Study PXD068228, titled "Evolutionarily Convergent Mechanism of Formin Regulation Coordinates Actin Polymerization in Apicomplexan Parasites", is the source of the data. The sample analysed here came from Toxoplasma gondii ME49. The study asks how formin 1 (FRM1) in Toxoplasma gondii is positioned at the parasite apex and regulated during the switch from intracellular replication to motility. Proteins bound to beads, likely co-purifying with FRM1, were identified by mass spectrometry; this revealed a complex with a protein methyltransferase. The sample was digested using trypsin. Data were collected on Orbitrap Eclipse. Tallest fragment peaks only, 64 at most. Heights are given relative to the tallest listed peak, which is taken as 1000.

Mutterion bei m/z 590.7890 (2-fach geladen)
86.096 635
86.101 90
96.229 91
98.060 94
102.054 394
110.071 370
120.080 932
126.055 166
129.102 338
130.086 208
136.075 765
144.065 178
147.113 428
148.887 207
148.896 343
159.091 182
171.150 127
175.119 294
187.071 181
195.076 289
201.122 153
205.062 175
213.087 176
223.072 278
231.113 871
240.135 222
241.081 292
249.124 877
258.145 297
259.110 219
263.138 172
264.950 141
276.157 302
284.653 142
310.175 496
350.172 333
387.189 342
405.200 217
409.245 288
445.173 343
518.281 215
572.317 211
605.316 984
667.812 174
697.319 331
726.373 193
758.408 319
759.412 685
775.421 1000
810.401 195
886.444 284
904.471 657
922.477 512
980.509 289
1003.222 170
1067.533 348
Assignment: EFEGLSLEEK
Assignment confidence: 99%
Molecular formula: C52H81N11O20; Matched intensity: 48%; Bond coverage: 7 of 9; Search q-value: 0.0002; Precursor neutral mass: 1179.563 Da; Order not fixed by the main ion series: E1-F2, G4-L5
Fragment matches:
y1 147.11
y2 276.16
y3 405.20
y4 518.28
y5 605.32
y7 775.42
y8 904.47
y1-H2O 129.10
y1-NH3 130.09
y2-H2O 258.15
y3-H2O 387.19
y7-NH3 758.41
y8-H2O 886.44
b2-H2O 259.11
b4-H2O 445.17
a1 102.05
a2 249.12
int. EG 187.07
immonium L/I 86.10
immonium F 120.08